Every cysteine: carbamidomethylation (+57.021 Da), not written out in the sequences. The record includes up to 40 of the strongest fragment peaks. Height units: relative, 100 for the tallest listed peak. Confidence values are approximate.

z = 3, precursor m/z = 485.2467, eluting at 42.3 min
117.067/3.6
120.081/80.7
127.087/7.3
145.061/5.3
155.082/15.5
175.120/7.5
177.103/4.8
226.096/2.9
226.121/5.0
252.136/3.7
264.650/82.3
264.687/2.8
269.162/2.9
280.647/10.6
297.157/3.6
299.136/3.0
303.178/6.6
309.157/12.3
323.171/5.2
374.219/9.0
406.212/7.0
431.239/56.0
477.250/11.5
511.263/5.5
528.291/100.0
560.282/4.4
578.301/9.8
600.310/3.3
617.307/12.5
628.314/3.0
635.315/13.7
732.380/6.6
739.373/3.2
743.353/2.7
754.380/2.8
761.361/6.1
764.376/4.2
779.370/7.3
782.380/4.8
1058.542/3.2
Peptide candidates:
  GSPGPPGATGFPGAAGR (99%)
Modifications: none | Formula: C63H96N20O20 | Calculated monoisotopic mass: 1452.7110 Da | Precursor error: +5.0 ppm | Explained intensity: 85% | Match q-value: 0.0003 | Protein match: Collagen alpha-1(I) chain isoform X1 (COL1A1, A0A6J0TM70) | Species: Pogona vitticeps | Precursor neutral mass: 1452.718 Da | Order not shown by the fragments: G1-S2, P3-G4, P6-T9, A15-G16
Peak assignments:
117.067/3.6 (a2)
120.081/80.7 (F immonium)
127.087/7.3 (int PG-CO)
145.061/5.3 (b2)
155.082/15.5 (int PG)
175.120/7.5 (y1)
177.103/4.8 (?)
226.096/2.9 (?)
226.121/5.0 (int PGA)
252.136/3.7 (int PGP)
264.650/82.3 (y6^2)
264.687/2.8 (?)
269.162/2.9 (?)
280.647/10.6 (?)
297.157/3.6 (int PGAA)
299.136/3.0 (b4)
303.178/6.6 (y3)
309.157/12.3 (int GPPG)
323.171/5.2 (int PPGA)
374.219/9.0 (y4)
406.212/7.0 (int PGPPG)
431.239/56.0 (y5)
477.250/11.5 (int PGPPGA)
511.263/5.5 (y6-NH3)
528.291/100.0 (y6)
560.282/4.4 (?)
578.301/9.8 (y13^2)
600.310/3.3 (?)
617.307/12.5 (?)
628.314/3.0 (?)
635.315/13.7 (?)
732.380/6.6 (y8)
739.373/3.2 (?)
743.353/2.7 (?)
754.380/2.8 (?)
761.361/6.1 (b10-H2O)
764.376/4.2 (?)
779.370/7.3 (b10)
782.380/4.8 (?)
1058.542/3.2 (y12)

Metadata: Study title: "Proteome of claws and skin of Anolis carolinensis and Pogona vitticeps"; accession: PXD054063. Organisms in this study: Anolis carolinensis and Pogona vitticeps. Sample details: material: back skin. Protein digestion was performed with trypsin. Mass spectrometer: Orbitrap Exploris 480. Fragmentation method: HCD.